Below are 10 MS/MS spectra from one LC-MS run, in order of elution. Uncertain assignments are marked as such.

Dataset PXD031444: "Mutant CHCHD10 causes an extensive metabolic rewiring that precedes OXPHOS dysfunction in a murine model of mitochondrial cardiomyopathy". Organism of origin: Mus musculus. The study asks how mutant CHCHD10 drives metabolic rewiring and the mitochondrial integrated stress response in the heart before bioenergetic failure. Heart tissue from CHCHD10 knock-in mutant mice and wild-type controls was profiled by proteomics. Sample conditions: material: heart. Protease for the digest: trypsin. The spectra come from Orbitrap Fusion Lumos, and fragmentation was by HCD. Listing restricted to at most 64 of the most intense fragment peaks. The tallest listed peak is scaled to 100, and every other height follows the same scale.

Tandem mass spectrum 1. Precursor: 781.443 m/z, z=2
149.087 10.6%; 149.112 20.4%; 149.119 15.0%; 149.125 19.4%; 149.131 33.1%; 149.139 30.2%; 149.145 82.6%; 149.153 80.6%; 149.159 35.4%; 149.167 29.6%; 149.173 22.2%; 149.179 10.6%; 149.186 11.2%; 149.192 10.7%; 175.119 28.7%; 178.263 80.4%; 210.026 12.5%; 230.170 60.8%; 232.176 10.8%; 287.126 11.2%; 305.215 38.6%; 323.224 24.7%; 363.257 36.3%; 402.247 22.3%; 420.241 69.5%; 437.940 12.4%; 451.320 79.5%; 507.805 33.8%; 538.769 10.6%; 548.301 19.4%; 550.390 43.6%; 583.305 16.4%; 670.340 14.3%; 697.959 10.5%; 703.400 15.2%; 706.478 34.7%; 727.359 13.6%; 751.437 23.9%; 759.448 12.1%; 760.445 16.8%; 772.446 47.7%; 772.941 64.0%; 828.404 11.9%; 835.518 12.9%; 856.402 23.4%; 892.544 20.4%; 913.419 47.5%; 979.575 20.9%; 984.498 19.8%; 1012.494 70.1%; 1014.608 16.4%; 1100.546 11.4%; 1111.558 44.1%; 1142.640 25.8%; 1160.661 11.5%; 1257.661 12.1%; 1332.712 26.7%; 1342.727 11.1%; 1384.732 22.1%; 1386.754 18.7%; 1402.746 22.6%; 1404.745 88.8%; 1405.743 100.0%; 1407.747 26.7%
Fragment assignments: 305.215 = intact tag, 420.241 = b1, 451.320 = y1, 550.390 = y2, 583.305 = b2, 670.340 = b3, 706.478 = y4, 727.359 = b4, 828.404 = a5, 835.518 = y5, 856.402 = b5, 892.544 = y6, 913.419 = b6, 979.575 = y7, 984.498 = a7, 1012.494 = b7, 1111.558 = b8, 1142.640 = y8
Peptide call: [TMTpro]-DYSGQ[Deamidated]GVVK[TMTpro]
ID confidence: confident, 99%
Taxon: Mus musculus

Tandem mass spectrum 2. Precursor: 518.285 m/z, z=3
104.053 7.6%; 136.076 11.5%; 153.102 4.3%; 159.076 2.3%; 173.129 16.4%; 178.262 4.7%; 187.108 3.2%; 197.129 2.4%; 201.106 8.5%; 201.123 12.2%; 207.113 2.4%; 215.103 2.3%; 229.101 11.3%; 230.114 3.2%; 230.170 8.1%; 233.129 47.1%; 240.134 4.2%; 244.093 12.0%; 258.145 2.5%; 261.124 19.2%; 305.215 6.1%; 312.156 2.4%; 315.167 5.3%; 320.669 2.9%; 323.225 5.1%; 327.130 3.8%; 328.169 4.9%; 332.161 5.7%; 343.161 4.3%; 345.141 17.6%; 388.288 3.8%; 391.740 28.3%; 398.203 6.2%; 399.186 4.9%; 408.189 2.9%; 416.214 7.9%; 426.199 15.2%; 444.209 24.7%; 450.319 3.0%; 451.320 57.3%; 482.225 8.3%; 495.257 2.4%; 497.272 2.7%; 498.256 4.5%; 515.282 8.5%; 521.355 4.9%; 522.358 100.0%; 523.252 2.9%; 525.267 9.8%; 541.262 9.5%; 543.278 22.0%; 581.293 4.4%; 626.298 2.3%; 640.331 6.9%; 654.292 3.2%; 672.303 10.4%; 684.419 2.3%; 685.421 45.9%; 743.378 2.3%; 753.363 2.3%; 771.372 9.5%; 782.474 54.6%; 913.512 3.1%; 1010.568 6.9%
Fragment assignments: 104.053 = Imm-M, 136.076 = Imm-Y, 159.076 = internal TG, 173.129 = a2, 187.108 = internal DV-CO, 197.129 = internal VP, 201.106 = internal PM-CO, 201.123 = b2, 215.103 = internal DV, 229.101 = internal PM, 230.114 = internal TGA, 233.129 = internal PY-CO, 240.134 = b3-H2O, 244.093 = internal GAD, 258.145 = b3, 261.124 = internal PY, 305.215 = intact tag, 312.156 = internal DVP, 328.169 = internal VPM, 332.161 = internal PYA, 343.161 = internal GADV, 345.141 = internal TGAD, 391.740 = y4²⁺, 416.214 = a5, 426.199 = b5-H2O, 444.209 = b5, 451.320 = y1, 497.272 = y6-NH3²⁺, 515.282 = a6, 522.358 = y2, 525.267 = b6-H2O, 543.278 = b6, 640.331 = b7, 685.421 = y3, 743.378 = a8, 753.363 = b8-H2O, 771.372 = b8, 782.474 = y4, 913.512 = y5, 1010.568 = y6
Peptide call: VTGADVPMPYAK[TMTpro]
ID confidence: confident, 99%
Taxon: Mus musculus

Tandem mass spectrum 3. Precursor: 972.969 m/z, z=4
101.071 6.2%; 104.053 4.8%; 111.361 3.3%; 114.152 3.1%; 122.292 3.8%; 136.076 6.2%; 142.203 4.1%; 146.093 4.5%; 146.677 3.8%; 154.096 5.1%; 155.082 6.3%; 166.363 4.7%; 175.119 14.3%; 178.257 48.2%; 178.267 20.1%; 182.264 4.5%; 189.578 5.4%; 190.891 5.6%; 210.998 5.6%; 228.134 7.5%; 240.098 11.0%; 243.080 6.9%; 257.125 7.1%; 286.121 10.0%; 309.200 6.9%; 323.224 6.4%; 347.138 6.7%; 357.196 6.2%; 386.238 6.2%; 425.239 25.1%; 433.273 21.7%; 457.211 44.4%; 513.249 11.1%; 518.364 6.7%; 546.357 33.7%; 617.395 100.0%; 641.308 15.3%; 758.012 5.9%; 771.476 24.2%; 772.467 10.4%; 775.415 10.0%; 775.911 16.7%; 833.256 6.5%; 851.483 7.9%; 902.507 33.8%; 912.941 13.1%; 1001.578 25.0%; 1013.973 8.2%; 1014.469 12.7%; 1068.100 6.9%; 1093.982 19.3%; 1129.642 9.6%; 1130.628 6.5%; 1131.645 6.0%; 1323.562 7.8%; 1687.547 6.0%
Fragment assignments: 101.071 = Imm-Q, 104.053 = Imm-M, 155.082 = internal PG, 175.119 = y1, 228.134 = internal VQ, 257.125 = internal QQ, 286.121 = internal PGM, 347.138 = internal MQS, 433.273 = b1, 513.249 = internal PGMVQ, 518.364 = a2, 546.357 = b2, 617.395 = b3, 641.308 = internal PGMVQQ, 771.476 = b5, 775.415 = y11²⁺, 775.911 = y11²⁺ 13C, 851.483 = y4, 902.507 = b6, 912.941 = y13²⁺, 1001.578 = b7, 1013.973 = y15²⁺, 1014.469 = y15²⁺ 13C, 1093.982 = y16²⁺, 1129.642 = b8
Peptide call: [TMTpro]-QLAPGMVQQMQSVC[Carbamidomethyl]SDC[Carbamidomethyl]N[Deamidated]GEGEVINEK[TMTpro]DR
ID confidence: likely, 75%
Close rivals: [TMTpro]-QLAPGMVQQMQSVC[Carbamidomethyl]SDC[Carbamidomethyl]NGEGEVIN[Deamidated]EK[TMTpro]DR, unlikely, 15%
Taxon: Mus musculus

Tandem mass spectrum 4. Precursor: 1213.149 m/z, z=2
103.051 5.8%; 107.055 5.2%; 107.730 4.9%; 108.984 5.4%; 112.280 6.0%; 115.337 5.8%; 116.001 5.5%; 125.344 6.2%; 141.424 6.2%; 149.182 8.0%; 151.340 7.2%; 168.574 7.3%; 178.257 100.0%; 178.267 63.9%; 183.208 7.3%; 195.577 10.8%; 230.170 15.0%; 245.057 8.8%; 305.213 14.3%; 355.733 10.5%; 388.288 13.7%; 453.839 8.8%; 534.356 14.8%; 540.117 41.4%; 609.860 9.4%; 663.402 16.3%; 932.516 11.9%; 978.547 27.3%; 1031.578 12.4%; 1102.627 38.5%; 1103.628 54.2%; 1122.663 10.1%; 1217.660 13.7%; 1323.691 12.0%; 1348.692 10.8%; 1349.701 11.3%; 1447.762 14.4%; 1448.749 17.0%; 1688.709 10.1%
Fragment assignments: 305.213 = intact tag, 534.356 = b2, 663.402 = b3, 932.516 = y9, 978.547 = b6, 1031.578 = y10, 1102.627 = y11, 1217.660 = y12, 1323.691 = b9, 1348.692 = y13, 1349.701 = y13 13C, 1447.762 = y14
Peptide call: K[TMTpro]TESIDVMDAVGSNIVVSTR
ID confidence: likely, 65%
Close rivals: [TMTpro]-KTESIDVMDAVGSNIVVSTR, unlikely, 25%
Taxon: Mus musculus

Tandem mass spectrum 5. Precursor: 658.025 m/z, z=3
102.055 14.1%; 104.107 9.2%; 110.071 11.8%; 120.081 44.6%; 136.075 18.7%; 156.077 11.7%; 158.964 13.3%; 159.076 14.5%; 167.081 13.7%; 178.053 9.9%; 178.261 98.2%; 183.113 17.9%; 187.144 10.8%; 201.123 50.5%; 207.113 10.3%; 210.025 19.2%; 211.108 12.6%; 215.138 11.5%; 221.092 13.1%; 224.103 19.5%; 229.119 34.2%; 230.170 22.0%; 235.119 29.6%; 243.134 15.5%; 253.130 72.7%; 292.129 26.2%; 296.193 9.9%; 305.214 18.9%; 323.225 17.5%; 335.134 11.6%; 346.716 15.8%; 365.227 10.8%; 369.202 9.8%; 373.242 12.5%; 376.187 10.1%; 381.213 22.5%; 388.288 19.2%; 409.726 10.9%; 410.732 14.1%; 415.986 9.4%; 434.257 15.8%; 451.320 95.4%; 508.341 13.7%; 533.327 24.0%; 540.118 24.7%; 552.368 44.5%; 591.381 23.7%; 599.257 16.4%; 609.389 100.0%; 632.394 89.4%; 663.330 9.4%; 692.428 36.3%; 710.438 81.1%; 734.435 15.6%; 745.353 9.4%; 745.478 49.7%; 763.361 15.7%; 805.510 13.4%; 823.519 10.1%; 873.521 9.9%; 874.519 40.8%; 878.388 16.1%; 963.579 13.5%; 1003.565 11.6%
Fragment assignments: 102.055 = a1, 120.081 = Imm-F, 159.076 = internal SA, 187.144 = internal IT-CO, 201.123 = a2, 211.108 = b2-H2O, 215.138 = internal IT, 229.119 = b2, 296.193 = y3-H2O²⁺, 305.214 = intact tag, 346.716 = y4-H2O²⁺, 376.187 = b3, 451.320 = y1, 552.368 = y2, 591.381 = y3-H2O, 609.389 = y3, 692.428 = y4-H2O, 710.438 = y4, 745.353 = b7-H2O, 763.361 = b7, 805.510 = y5-H2O, 823.519 = y5, 878.388 = b8, 963.579 = y7-H2O
Peptide call: EVFSTQADLSAITGTK[TMTpro]
ID confidence: confident, 99%

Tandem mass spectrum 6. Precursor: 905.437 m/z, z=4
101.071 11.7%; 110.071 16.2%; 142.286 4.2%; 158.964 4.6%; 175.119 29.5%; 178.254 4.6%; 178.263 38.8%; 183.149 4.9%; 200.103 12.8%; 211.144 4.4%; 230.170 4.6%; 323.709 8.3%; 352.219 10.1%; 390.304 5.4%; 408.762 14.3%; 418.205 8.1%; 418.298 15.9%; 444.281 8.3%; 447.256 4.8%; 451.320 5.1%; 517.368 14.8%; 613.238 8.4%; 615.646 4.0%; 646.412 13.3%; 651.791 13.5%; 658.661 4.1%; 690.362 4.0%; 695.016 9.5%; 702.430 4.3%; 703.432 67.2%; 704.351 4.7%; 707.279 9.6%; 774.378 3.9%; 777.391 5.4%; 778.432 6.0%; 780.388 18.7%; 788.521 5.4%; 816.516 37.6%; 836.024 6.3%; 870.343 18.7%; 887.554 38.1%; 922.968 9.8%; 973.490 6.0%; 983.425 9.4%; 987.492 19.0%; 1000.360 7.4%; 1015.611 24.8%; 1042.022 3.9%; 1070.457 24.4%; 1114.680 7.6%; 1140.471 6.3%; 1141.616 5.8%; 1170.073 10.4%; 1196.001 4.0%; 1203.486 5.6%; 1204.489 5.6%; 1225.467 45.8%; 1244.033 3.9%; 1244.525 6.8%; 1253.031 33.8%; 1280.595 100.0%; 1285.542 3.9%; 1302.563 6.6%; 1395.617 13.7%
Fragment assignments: 101.071 = Imm-Q, 110.071 = Imm-H, 175.119 = y1, 183.149 = internal PL-CO, 200.103 = internal AQ, 211.144 = internal PL, 390.304 = a1, 418.205 = y3, 418.298 = b1, 517.368 = b2, 646.412 = b3, 703.432 = b4, 704.351 = b16³⁺, 707.279 = y5, 780.388 = b18³⁺, 788.521 = a5, 816.516 = b5, 870.343 = y6, 887.554 = b6, 922.968 = b14²⁺, 983.425 = y7, 987.492 = b15²⁺, 1015.611 = b7, 1070.457 = y8, 1114.680 = b8, 1140.471 = y18²⁺, 1170.073 = b18²⁺, 1196.001 = y19-NH3²⁺, 1244.033 = y20-H2O²⁺, 1244.525 = y20-NH3²⁺, 1253.031 = y20²⁺, 1280.595 = y10, 1302.563 = y21²⁺, 1395.617 = y11
Peptide call: [TMTpro]-LVEGLAQVPQGHC[Carbamidomethyl]EEHLDPLSIYC[Carbamidomethyl]EQDR plus a sodium ion in place of a proton (+21.982 Da), site not determined
ID confidence: probable, 90%
Taxon: Mus musculus

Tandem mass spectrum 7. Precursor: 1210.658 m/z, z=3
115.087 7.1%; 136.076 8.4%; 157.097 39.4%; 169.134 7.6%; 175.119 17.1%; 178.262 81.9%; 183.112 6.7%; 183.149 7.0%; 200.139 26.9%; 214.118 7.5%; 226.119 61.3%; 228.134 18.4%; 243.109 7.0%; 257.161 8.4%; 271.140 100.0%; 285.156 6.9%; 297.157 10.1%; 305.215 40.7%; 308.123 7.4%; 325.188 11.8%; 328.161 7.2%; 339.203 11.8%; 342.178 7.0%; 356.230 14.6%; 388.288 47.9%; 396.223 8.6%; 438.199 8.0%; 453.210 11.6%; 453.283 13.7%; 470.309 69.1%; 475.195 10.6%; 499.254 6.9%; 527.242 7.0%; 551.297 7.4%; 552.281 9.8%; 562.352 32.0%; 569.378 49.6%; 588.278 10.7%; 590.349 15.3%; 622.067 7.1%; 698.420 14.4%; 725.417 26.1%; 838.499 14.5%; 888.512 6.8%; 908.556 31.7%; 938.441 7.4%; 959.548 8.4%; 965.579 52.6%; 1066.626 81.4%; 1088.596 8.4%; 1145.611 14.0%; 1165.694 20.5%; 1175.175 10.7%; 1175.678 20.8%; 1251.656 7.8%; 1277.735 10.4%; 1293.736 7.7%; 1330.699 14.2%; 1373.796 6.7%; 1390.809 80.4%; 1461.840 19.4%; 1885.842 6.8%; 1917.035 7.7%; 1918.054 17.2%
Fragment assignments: 136.076 = Imm-Y, 157.097 = b2, 175.119 = y1, 200.139 = internal NI-CO, 214.118 = internal VN, 226.119 = internal PQ, 228.134 = internal NI, 243.109 = internal GGAG, 257.161 = y2-NH3, 271.140 = b3, 285.156 = internal NIG, 297.157 = internal APQ, 305.215 = intact tag, 308.123 = internal GSY, 325.188 = internal PQV, 342.178 = internal NIGG, 356.230 = y3-NH3, 396.223 = internal APQV, 453.283 = y4-NH3, 470.309 = y4, 527.242 = internal PQTEA, 551.297 = b7-H2O, 552.281 = b7-NH3, 562.352 = internal EK[TMTpro], 569.378 = y5, 698.420 = y6, 725.417 = internal YEK[TMTpro], 838.499 = internal IYEK[TMTpro], 908.556 = y8, 965.579 = y9, 1066.626 = y10, 1165.694 = y11, 1175.175 = y19²⁺, 1175.678 = y19²⁺ 13C, 1390.809 = y13, 1461.840 = y14, 1917.035 = y18, 1918.054 = y18 13C
Peptide call: GVNIGGAGSYIYEK[TMTpro]PQTEAPQVTGPIEVPVVR
ID confidence: probable, 90%
Taxon: Mus musculus

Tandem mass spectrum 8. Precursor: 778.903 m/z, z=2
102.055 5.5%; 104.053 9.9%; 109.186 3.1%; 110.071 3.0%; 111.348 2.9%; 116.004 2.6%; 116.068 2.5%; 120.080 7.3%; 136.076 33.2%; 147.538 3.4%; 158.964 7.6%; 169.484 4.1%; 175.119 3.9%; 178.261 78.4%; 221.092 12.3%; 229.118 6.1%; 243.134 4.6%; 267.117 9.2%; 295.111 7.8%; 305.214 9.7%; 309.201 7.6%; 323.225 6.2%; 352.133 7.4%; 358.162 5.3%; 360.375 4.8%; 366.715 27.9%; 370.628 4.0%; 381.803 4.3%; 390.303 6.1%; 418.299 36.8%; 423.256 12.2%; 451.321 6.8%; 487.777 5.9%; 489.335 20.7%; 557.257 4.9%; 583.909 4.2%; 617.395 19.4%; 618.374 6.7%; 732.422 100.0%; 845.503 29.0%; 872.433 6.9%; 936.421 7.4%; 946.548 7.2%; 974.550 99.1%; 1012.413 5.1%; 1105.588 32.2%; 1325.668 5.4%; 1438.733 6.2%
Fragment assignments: 102.055 = Imm-E, 104.053 = Imm-M, 136.076 = Imm-Y, 221.092 = internal YG, 229.118 = internal DL, 243.134 = internal LE, 267.117 = internal MY-CO, 295.111 = internal MY, 305.214 = intact tag, 352.133 = internal MYG, 358.162 = internal DLE, 390.303 = a1, 418.299 = b1, 489.335 = b2, 617.395 = b3, 732.422 = b4, 845.503 = b5, 946.548 = a6, 974.550 = b6, 1105.588 = b7, 1325.668 = b9
Peptide call: [TMTpro]-IAQDLEMYGVN
ID confidence: confident, 99%

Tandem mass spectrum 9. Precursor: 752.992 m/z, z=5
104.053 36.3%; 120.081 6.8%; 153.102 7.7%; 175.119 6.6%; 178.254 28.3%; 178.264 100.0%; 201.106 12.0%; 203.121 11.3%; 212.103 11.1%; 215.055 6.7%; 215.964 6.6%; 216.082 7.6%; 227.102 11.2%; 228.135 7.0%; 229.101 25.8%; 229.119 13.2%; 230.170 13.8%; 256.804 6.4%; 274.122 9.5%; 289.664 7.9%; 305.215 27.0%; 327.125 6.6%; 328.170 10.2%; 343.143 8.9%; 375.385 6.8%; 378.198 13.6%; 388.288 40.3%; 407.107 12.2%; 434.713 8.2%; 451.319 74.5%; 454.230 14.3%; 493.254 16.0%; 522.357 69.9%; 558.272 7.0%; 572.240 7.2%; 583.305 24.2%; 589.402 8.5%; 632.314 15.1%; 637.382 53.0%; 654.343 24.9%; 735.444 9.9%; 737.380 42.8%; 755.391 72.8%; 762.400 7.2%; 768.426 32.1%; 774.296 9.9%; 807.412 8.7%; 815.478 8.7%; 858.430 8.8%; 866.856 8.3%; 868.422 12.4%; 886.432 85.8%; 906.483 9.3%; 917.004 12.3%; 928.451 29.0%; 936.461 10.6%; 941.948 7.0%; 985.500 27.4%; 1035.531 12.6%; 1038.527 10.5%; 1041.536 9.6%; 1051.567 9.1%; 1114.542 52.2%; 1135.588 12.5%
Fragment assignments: 104.053 = Imm-M, 212.103 = internal NP, 228.135 = internal IN, 229.119 = internal VE, 274.122 = internal LC[Carbamidomethyl], 305.215 = intact tag, 407.107 = internal C[Carbamidomethyl]MD, 451.319 = y1, 454.230 = internal EINP, 522.357 = y2, 583.305 = b2, 589.402 = internal GK[TMTpro]V, 637.382 = y3, 654.343 = b3, 737.380 = b4-H2O, 755.391 = b4, 768.426 = y4, 815.478 = y9²⁺, 858.430 = a5, 868.422 = b5-H2O, 886.432 = b5, 928.451 = y5, 985.500 = b6, 1038.527 = y13²⁺, 1041.536 = y6, 1114.542 = b7
Peptide call: [TMTpro]-YDATMVEINPM[Oxidation]VEDSDGK[TMTpro]VLC[Carbamidomethyl]MDAK[TMTpro] as its M+1 isotope
ID confidence: likely, 70%
Close rivals: [TMTpro]-YDATMVEINP[Oxidation]MVEDSDGK[TMTpro]VLC[Carbamidomethyl]MDAK[TMTpro] as its M+1 isotope, unlikely, 10%; [TMTpro]-YDATMVEIN[Deamidated]PM[Oxidation]VEDSDGK[TMTpro]VLC[Carbamidomethyl]MDAK[TMTpro], unlikely, 5%
Taxon: Mus musculus

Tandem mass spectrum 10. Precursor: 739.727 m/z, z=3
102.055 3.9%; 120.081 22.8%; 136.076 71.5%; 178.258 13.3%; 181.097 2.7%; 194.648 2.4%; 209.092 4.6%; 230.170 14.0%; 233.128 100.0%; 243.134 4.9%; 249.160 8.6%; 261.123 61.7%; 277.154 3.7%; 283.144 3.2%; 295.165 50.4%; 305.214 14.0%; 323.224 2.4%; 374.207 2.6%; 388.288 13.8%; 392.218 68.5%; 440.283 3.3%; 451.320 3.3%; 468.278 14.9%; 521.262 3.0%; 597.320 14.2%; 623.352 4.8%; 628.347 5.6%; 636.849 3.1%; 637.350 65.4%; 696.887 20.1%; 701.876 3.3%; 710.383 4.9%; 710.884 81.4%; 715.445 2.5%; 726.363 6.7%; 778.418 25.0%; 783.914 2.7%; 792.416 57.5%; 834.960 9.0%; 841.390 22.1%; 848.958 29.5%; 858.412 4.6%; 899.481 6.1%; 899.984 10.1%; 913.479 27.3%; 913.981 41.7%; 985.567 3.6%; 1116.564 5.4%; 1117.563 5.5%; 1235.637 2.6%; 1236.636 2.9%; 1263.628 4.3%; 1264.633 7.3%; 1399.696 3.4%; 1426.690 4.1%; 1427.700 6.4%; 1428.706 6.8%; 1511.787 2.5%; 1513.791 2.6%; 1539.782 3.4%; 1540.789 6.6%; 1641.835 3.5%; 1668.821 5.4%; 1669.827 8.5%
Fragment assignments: 102.055 = Imm-E, 120.081 = Imm-F, 136.076 = Imm-Y, 233.128 = internal PY-CO, 243.134 = internal LE, 261.123 = internal PY, 277.154 = y2-H2O, 295.165 = y2, 305.214 = intact tag, 374.207 = y3-H2O, 392.218 = y3, 440.283 = a1, 468.278 = b1, 521.262 = y4, 597.320 = b2, 628.347 = b5-H2O²⁺, 637.350 = b5²⁺, 701.876 = b6-H2O²⁺, 710.884 = b6²⁺, 726.363 = b3, 792.416 = b7²⁺, 841.390 = b4, 848.958 = b8²⁺, 913.479 = b9²⁺, 913.981 = b9²⁺ 13C
Peptide call: [TMTpro]-YEEDK[TMTpro]FYLEPYL
ID confidence: confident, 99%
Taxon: Mus musculus